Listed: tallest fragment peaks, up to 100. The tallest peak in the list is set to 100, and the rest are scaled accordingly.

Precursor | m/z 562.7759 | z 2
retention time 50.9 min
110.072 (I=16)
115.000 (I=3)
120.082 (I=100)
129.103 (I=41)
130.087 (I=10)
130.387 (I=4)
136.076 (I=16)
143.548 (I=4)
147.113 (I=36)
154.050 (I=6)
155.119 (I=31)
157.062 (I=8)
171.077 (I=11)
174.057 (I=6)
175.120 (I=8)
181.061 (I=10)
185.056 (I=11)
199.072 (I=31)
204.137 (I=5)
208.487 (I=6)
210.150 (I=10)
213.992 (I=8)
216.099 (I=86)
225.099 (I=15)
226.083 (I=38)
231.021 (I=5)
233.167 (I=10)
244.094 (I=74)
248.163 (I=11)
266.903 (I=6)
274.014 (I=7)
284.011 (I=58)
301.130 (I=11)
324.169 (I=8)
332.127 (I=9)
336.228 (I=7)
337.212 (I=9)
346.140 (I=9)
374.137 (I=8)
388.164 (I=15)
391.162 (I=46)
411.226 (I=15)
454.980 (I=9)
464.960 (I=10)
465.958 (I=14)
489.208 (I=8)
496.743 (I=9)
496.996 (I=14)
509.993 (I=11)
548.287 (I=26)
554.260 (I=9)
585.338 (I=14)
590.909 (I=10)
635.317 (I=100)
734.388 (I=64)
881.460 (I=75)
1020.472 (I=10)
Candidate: NEFVSHYTK
How sure: 0.99
Backbone bonds with an ion: 7 of 8 | Protein: Tyrosine-protein kinase FRK (FRK, P42685) | Location: 187-195 | Observed mass: 1123.537 Da | Order not shown by the fragments: N1-E2
Labelled peaks: 110.07: imm H; 120.08: imm F; 129.10: y1-H2O; 130.09: y1-NH3; 136.08: imm Y; 147.11: y1; 216.10: a2; 225.10: internal SH; 226.08: b2-H2O; 244.09: b2; 248.16: y2; 301.13: internal HY; 324.17: internal VSH; 374.14: b3-NH3; 388.16: internal SHY; 391.16: b3; 411.23: y3; 496.74: y8-H2O^2+; 548.29: y4; 554.26: prec-NH3^2+; 635.32: y5; 734.39: y6; 881.46: y7

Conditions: Taxonomy: Homo sapiens. Fragmented by HCD.